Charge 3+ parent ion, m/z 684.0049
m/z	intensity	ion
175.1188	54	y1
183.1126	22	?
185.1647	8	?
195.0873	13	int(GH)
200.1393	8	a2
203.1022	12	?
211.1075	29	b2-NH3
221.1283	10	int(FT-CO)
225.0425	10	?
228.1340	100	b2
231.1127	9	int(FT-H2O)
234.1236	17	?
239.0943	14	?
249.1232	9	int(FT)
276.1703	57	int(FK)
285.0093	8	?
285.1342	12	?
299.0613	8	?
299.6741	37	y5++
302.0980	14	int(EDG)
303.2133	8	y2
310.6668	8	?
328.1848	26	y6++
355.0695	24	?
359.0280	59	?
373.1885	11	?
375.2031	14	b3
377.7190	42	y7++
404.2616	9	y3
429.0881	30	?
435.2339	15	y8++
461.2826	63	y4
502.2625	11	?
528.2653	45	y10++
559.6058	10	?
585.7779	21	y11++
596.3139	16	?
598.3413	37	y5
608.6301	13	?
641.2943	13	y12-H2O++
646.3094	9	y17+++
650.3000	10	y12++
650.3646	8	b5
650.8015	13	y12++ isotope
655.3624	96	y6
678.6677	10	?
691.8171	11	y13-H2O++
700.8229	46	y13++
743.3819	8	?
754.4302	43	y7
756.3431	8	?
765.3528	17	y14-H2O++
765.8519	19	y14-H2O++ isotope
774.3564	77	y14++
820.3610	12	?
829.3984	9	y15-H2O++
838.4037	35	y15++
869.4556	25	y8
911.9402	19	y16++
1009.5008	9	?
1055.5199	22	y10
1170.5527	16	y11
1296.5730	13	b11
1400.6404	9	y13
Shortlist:
- LNFKFTEDGEDVGHGTKR (almost certain, 99%)
Mods: none; Monoisotopic mass: 2048.9916 Da; Matched intensity: 77%; Bond coverage: 16 of 17; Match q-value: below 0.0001; Residues the ladder does not order: G9-E10

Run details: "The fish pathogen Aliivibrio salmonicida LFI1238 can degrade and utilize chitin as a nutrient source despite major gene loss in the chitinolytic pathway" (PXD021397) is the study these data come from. The sample is from Aliivibrio salmonicida LFI1238. Proteins were proteolysed with trypsin. How were the spectra acquired? On Q Exactive, using HCD.